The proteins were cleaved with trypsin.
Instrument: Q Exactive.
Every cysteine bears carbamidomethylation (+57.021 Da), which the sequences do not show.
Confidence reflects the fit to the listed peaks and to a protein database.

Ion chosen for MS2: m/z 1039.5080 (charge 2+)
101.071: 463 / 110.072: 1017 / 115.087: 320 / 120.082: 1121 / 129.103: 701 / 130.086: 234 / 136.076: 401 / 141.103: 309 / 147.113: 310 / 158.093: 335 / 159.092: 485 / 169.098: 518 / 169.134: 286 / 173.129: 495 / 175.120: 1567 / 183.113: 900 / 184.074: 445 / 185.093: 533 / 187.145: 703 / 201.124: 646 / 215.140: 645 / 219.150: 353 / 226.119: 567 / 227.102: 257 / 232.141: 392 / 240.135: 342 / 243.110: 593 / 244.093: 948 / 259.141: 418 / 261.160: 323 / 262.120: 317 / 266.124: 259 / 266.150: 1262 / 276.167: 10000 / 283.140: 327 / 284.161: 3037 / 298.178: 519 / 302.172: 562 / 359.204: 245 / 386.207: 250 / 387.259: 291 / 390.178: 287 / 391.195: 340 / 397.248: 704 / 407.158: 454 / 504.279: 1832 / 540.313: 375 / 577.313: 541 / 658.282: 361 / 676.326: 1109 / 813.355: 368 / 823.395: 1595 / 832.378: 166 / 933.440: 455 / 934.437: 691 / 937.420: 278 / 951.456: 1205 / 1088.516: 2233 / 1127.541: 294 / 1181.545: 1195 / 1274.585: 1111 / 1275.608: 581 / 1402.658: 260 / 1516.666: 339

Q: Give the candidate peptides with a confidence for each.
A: {"VTTLFNQWHQFGDIDTR": "99%"}

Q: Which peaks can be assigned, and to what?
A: y2 276.167, b3-H2O 284.161, y9 1088.516, y4 504.279, y7 823.395, y1 175.120, y8 951.456, immonium F 120.082, y10 1274.585, y6 676.326, immonium H 110.072, b2-H2O 183.113, b4-H2O 397.248, internal-TL-CO 187.145, y8-NH3 934.437, b2 201.124, internal-TL 215.140, internal-NQ 243.110, b3 302.172, a2 173.129, immonium W 159.092, immonium Q 101.071, y8-H2O 933.440, y2-NH3 259.141, y3 391.195, y1-NH3 158.093, internal-LF 261.160, internal-FN 262.120, internal-FNQ 390.178, y11 1402.658, internal-HQ 266.124, y13 2+ 832.378

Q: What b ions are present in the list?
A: b2 and b3.

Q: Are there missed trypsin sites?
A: Zero.

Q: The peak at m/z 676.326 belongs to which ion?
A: The peak at m/z 676.326 is the ion y6, which here means the last 6 residues (GDIDTR), charge 1+.

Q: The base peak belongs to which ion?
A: Peak at m/z 276.167, assigned y2: the last 2 residues (TR), charge 1+.